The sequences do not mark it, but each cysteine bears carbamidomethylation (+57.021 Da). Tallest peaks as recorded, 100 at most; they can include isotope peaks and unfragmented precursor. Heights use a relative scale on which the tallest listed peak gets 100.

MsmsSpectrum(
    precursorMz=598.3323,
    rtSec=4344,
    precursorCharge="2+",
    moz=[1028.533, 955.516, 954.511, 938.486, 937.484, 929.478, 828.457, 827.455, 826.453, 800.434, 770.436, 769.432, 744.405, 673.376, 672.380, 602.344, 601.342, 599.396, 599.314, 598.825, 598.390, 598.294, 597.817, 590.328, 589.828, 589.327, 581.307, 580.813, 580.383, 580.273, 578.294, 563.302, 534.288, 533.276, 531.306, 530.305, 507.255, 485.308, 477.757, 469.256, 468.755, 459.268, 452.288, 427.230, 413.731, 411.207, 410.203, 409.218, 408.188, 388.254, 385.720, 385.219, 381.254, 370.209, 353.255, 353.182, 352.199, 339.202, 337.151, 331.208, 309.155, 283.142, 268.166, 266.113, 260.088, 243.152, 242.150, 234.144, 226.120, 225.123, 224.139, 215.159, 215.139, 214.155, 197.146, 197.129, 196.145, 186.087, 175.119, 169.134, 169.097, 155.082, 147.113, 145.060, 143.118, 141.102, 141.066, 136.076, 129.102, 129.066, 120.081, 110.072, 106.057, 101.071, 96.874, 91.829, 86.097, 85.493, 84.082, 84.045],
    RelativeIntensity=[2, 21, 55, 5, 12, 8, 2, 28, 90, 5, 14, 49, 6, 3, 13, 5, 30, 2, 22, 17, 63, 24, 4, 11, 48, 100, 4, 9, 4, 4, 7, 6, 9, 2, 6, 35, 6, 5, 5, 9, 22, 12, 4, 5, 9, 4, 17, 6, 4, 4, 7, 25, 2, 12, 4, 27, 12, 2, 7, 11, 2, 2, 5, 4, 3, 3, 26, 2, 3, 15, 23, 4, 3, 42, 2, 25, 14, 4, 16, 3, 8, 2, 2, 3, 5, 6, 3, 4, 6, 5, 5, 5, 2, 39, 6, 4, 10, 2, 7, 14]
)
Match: QLQGPAAAQGVR
Conf.: 99%
Mods: none | Elemental formula: C50H86N18O16 | Precursor error: +2.6 ppm | Explained intensity: 71% | Backbone bonds with an ion: 9 of 11 | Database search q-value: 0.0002 | Neutral mass: 1194.650 Da | Residues the ladder does not order: Q1-L2, G10-V11
Peak assignments:
- 175.119: y1
- 331.208: y3
- 459.268: y4
- 530.305: y5
- 601.342: y6
- 672.380: y7
- 769.432: y8
- 385.219: y8++
- 826.453: y9
- 413.731: y9++
- 954.511: y10
- 477.757: y10++
- 242.150: b2
- 370.209: b3
- 427.230: b4
- 937.484: y10-NH3
- 224.139: b2-H2O
- 225.123: b2-NH3
- 352.199: b3-H2O
- 353.182: b3-NH3
- 409.218: b4-H2O
- 410.203: b4-NH3
- 507.255: b5-NH3
- 578.294: b6-NH3
- 101.071: a1
- 214.155: a2
- 589.327: precursor-H2O++
- 141.102: internal PA-CO
- 155.082: internal GP
- 169.097: internal PA
- 186.087: internal QG
- 226.120: internal GPA
- 283.142: internal QGP
- 84.045: Q-NH3 immonium
- 86.097: L/I immonium
- 215.159: a2 13C
- 243.152: b2 13C
- 385.720: y8++ 13C
- 411.207: b4-NH3 13C
- 531.306: y5 13C
- 589.828: precursor-H2O++ 13C
- 590.328: precursor-H2O++ 13C2
- 602.344: y6 13C
- 770.436: y8 13C
- 827.455: y9 13C
- 828.457: y9 13C2
- 938.486: y10-NH3 13C
- 955.516: y10 13C

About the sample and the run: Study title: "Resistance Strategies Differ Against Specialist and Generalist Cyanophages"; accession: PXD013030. The proteins underwent trypsin digestion. Measured on Q Exactive (HCD).